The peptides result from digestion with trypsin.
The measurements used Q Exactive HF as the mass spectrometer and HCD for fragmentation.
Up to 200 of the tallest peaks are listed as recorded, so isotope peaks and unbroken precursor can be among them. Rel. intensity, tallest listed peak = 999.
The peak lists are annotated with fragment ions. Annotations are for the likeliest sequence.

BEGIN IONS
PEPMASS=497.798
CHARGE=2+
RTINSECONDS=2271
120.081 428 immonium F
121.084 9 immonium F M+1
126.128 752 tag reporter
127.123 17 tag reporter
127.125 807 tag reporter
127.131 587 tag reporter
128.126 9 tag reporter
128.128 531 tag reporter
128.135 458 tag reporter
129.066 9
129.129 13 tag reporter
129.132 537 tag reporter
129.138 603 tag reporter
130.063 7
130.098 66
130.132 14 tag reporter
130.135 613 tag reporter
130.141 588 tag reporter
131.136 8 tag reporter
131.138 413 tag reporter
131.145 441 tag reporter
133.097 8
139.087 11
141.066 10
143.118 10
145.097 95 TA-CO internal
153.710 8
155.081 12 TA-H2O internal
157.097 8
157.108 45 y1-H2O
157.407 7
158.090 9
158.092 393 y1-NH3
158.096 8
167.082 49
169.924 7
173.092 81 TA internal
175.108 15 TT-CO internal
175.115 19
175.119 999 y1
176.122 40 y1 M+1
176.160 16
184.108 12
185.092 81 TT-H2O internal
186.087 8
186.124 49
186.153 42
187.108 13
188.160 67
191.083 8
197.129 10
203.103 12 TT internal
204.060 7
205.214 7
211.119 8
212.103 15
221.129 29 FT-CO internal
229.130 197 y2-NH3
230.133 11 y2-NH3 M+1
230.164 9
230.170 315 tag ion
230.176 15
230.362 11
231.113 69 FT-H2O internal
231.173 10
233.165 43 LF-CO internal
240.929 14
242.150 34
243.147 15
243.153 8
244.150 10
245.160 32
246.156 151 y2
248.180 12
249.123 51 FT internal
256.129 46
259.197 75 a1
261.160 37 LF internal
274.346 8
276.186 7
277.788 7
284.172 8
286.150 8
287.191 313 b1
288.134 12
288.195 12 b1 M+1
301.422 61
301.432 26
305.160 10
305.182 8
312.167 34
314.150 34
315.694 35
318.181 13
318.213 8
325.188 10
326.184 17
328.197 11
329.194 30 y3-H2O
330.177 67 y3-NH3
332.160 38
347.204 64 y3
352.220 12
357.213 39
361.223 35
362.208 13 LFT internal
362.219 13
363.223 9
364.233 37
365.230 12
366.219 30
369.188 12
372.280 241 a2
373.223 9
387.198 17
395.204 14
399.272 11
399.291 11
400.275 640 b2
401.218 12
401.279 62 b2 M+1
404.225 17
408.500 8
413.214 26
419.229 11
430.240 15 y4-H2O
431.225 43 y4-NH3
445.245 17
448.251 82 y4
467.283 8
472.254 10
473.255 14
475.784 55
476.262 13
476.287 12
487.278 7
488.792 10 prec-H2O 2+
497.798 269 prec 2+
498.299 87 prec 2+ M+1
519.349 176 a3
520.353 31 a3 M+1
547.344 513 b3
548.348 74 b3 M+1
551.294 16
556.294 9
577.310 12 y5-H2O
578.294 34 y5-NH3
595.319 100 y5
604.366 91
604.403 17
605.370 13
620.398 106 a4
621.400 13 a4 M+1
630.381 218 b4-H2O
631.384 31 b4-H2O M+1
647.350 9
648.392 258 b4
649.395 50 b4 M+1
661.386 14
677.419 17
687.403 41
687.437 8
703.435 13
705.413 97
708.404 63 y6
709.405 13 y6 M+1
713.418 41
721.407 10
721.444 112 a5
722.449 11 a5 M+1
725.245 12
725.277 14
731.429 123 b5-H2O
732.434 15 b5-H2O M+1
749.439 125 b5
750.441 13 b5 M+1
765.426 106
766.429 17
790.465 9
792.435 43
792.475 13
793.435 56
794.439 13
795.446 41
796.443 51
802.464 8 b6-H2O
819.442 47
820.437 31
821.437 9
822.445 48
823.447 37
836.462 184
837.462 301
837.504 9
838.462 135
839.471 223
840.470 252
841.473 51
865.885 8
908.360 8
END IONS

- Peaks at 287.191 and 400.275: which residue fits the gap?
  The gap amounts to 113.084; the matching residue is leucine or isoleucine (L/I) at residue mass 113.084.

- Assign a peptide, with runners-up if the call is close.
  (tmt)-GLFTTAR
Estimated probability: 0.99

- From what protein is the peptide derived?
  Contactin-associated protein 1 (Cntnap1, O54991), residues 46 to 52.

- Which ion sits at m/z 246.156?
  Assignment for m/z 246.156: y2, i.e. the last 2 residues (AR), charge 1+.